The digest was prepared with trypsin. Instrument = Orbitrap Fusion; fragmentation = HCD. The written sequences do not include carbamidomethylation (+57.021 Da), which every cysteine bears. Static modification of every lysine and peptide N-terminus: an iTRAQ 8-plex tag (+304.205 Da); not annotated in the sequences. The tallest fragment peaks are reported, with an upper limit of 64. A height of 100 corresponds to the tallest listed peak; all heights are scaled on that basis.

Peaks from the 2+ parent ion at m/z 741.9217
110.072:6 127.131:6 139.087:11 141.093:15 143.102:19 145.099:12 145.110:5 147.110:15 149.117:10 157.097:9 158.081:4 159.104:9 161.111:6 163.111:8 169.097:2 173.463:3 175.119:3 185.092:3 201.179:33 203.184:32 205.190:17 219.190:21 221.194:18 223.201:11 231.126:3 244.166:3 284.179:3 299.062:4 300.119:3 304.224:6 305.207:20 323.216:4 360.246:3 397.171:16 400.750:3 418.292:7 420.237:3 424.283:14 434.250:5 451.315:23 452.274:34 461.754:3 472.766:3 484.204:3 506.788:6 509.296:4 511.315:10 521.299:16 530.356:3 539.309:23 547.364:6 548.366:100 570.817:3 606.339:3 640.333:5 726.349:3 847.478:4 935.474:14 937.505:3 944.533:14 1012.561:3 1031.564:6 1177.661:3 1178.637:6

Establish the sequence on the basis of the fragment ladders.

Precursor: m/z 741.9217; charge: 2+; neutral mass: 1481.829 Da.

y ions: C-terminus first, starting mass water plus a proton (19.018):
y1 451.315: +432.297 = K(+304.21)
y2 548.366: +97.051 = P
y ion 847.478: +299.112 = unidentified residues
y ion 944.533: +97.055 = P
y ion 1031.564: +87.031 = S
Step from the last y ion to MH+: 451.27 = F with the terminal +304.21

b series, N-terminal residue first, counted from a proton (1.007):
b1 452.274: +451.267 = F with the terminal +304.21
b2 539.309: +87.035 = S
b ion 935.474: +396.165 = unidentified residues
Subtracting water and the last b ion from MH+: 529.35 = a gap that fits K(+304.21) + P (order open)

Together the steps give FSP[gap 299.112]PK, with each open stretch written as its mass.

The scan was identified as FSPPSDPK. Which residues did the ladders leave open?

- PSD: calculated 299.112, observed 299.112
Peptide mass: 1481.834 Da (calculated).

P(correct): 0.98
Annotation: 300.12 (int. PSD), 397.17 (int. PPSD), 424.28 (a1), 451.32 (y1), 452.27 (b1), 472.77 (y6++), 511.32 (a2), 521.30 (b2-H2O), 530.36 (y2-H2O), 539.31 (b2), 548.37 (y2), 847.48 (y5), 935.47 (b6), 944.53 (y6), 1031.56 (y7)